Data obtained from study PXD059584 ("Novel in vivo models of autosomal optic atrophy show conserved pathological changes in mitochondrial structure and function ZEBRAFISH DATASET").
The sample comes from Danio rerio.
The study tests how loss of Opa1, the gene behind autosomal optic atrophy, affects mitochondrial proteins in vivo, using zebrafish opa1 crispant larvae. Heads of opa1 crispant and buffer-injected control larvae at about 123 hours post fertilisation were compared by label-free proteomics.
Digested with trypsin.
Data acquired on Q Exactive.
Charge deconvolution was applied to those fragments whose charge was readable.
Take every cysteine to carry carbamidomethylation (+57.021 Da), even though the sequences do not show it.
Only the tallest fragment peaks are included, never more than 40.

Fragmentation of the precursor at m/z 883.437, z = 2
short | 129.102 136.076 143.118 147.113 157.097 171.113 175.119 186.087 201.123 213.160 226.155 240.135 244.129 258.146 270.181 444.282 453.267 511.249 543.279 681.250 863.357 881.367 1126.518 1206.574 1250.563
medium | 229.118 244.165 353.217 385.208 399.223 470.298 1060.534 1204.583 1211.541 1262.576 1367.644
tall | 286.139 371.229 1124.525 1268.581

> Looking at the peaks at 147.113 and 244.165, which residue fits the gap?
A residue mass of 97.053, that of proline (P), matches the observed gap of 97.052.

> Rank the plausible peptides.
LDGLVGSPSGYM(+15.99)ESLPK (99%)

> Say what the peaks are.
147.113 is y1+ +K, 244.165 is y2+ +P, 444.282 is y4+ +SL, 1124.525 is y10+, 1268.581 is y12+ +GS, 1367.644 is y13+ +V, 229.118 is b2+ +LD, 286.139 is b3+ +G, 399.223 is b4+ +L, 129.102 is y1-H2O+, 226.155 is y2-H2O+, 1060.534 is y10-CH4SO+, 1204.583 is y12-CH4SO+, 1250.563 is y12-H2O+, 201.123 is a2+, 258.146 is a3+, 371.229 is a4+, 143.118 is GL-CO internal, 157.097 is VG internal, 171.113 is GL internal, 213.160 is LV internal, 244.129 is VGS internal, 270.181 is GLV internal, 385.208 is DGLV internal, 681.250 is PSGYM(+15.99)E internal, 136.076 is immonium Y

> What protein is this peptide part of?
Nucleosome assembly protein 1-like 1 isoform X1 (nap1l1, A0A8M2BJ06), residues 55 to 71; it is shared, with other genes numbering 1.